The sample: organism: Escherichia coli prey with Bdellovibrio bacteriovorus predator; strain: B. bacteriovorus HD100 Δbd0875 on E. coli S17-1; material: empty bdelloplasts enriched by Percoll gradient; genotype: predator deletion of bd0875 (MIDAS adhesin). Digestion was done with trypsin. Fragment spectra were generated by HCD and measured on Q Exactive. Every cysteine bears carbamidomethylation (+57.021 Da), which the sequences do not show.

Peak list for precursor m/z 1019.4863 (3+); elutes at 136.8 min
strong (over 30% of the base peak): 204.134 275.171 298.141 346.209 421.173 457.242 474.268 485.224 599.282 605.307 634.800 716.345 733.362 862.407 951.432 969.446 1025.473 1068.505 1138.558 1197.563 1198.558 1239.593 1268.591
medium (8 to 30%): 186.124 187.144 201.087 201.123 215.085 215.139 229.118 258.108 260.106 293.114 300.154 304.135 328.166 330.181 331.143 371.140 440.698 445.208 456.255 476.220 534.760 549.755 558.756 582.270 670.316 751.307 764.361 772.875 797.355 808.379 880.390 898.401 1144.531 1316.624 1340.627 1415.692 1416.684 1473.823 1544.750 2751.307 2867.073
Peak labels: 204.134 (y(2) +GK); 275.171 (y(3) +A); 346.209 (y(4) +A); 474.268 (y(5) +Q); 605.307 (y(6) +M); 733.362 (y(7) +Q); 862.407 (y(8) +E); 1025.473 (y(9) +Y); 1138.558 (y(10) +L); 1239.593 (y(11) +T); 201.123 (b(2) +IS); 1144.531 (b(10)); 1316.624 (b(12) +TA); 1415.692 (b(13) +V); 1544.750 (b(14) +E); 772.875 (b(14) 2+); 808.379 (b(15) 2+ +A); 186.124 (y(2)-H2O); 457.242 (y(5)-NH3); 716.345 (y(7)-NH3); 1197.563 (y(22)-H2O 2+); 330.181 (b(3)-H2O); 764.361 (b(14)-NH3 2+); 951.432 (b(18)-NH3 2+); 187.144 (int TL-CO); 201.087 (int AE); 215.139 (int TL); 229.118 (int VE); 258.108 (int EQ); 260.106 (int QM); 293.114 (int YE); 298.141 (int PAE); 300.154 (int AVE); 304.135 (int AMT); 331.143 (int MQA); 421.173 (int YEQ); 445.208 (int FPAE); 582.270 (int PAEFH); 1416.684 (b(13) 13C)
Proposed peptide: ISFPAEFHSQTAVEAAMTLYEQMQAAGK
Estimated probability: 0.99
Modified residues: none; Elemental formula: C135H206N34O43S2; Bonds covered: 16 of 27; Neutral mass: 3055.437 Da